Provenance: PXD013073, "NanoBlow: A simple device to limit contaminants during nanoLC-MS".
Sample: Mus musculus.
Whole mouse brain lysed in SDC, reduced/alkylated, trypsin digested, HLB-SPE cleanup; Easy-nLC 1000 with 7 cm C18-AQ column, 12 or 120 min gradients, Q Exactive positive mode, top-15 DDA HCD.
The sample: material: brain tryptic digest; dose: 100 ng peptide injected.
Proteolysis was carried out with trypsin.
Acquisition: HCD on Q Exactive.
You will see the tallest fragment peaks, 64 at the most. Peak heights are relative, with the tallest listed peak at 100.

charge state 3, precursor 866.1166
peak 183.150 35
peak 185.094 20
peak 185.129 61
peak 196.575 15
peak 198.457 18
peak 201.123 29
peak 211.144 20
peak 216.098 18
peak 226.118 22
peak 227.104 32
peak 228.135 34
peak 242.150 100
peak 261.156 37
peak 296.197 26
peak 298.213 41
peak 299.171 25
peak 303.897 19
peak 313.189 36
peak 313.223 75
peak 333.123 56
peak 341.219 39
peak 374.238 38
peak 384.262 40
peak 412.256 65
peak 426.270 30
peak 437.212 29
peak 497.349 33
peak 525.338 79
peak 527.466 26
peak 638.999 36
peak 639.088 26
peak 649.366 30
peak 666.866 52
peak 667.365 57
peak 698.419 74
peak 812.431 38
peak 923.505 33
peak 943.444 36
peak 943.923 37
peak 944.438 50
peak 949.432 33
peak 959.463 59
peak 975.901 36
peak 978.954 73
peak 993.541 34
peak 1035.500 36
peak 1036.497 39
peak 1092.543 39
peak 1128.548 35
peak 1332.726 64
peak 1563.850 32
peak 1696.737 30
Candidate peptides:
1) ALGVALLACFCSDPELASHPQVLNK (confidence 90%)
PTMs: none; Formula: C115H186N30O34S2; Calculated monoisotopic mass: 2595.3189 Da; Mass error: +3.5 ppm; Share of listed intensity explained: 49%; Organism: Mus musculus; Measured neutral mass: 2595.328 Da; Order not fixed by the main ion series: A1-L2, L7-A8, C9-D13, P14-L16, A17-H19, P20-V22, N24-K25
Fragment ions:
peak 183.150 35 "unassigned"
peak 185.094 20 "unassigned"
peak 185.129 61 "b2"
peak 196.575 15 "unassigned"
peak 198.457 18 "unassigned"
peak 201.123 29 "unassigned"
peak 211.144 20 "unassigned"
peak 216.098 18 "unassigned"
peak 226.118 22 "unassigned"
peak 227.104 32 "unassigned"
peak 228.135 34 "int(GVA)"
peak 242.150 100 "b3"
peak 261.156 37 "y2"
peak 296.197 26 "unassigned"
peak 298.213 41 "int(ALL)"
peak 299.171 25 "unassigned"
peak 303.897 19 "unassigned"
peak 313.189 36 "unassigned"
peak 313.223 75 "a4"
peak 333.123 56 "unassigned"
peak 341.219 39 "b4"
peak 374.238 38 "y3"
peak 384.262 40 "a5"
peak 412.256 65 "b5"
peak 426.270 30 "unassigned"
peak 437.212 29 "unassigned"
peak 497.349 33 "unassigned"
peak 525.338 79 "b6"
peak 527.466 26 "unassigned"
peak 638.999 36 "unassigned"
peak 639.088 26 "unassigned"
peak 649.366 30 "unassigned"
peak 666.866 52 "y12++"
peak 667.365 57 "y12++ M+1"
peak 698.419 74 "y6"
peak 812.431 38 "unassigned"
peak 923.505 33 "unassigned"
peak 943.444 36 "unassigned"
peak 943.923 37 "unassigned"
peak 944.438 50 "y17++"
peak 949.432 33 "unassigned"
peak 959.463 59 "unassigned"
peak 975.901 36 "unassigned"
peak 978.954 73 "unassigned"
peak 993.541 34 "y9"
peak 1035.500 36 "unassigned"
peak 1036.497 39 "y19++"
peak 1092.543 39 "unassigned"
peak 1128.548 35 "y21++"
peak 1332.726 64 "y12"
peak 1563.850 32 "unassigned"
peak 1696.737 30 "unassigned"